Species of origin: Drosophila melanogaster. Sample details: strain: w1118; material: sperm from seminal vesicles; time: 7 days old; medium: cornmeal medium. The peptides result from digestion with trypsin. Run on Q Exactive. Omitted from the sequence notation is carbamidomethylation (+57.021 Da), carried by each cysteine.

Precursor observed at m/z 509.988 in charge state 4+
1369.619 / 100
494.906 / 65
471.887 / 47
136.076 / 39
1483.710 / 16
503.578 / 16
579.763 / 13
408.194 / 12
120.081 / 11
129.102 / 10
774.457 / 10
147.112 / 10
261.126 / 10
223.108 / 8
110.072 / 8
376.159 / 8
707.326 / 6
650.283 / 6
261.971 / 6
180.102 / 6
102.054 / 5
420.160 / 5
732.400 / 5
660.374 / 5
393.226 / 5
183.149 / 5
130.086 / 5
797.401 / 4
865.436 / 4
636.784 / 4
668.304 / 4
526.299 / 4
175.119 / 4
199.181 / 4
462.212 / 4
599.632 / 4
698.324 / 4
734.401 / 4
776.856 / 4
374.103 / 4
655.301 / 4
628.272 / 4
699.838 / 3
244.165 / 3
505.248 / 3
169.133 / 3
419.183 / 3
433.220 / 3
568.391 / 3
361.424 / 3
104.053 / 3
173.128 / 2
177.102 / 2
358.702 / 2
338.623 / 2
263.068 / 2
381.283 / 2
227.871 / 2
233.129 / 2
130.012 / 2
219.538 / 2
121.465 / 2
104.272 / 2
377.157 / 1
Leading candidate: IM[Oxidation]FPYEDM[Oxidation]LMAHHLEK
Match probability: 98%
Formula: C91H137N21O26S3 | Theoretical neutral mass: 2035.9206 Da | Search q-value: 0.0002 | Source protein: Dynein-1, subspecies f (Dhc98D, Q9VAV5) | Location: 1682-1697 | Taxon: Drosophila melanogaster
Fragment annotation:
102.054	immonium E
104.053	immonium M
110.072	immonium H
120.081	immonium F
129.102	y1-H2O
130.086	y1-NH3
136.076	immonium Y
147.112	y1
233.129	a2
261.126	b2
263.068	int DM[Oxidation]
408.194	b3
433.220	y7 2+
505.248	b4
526.299	y4
668.304	b5
734.401	y6
865.436	y7
1369.619	y11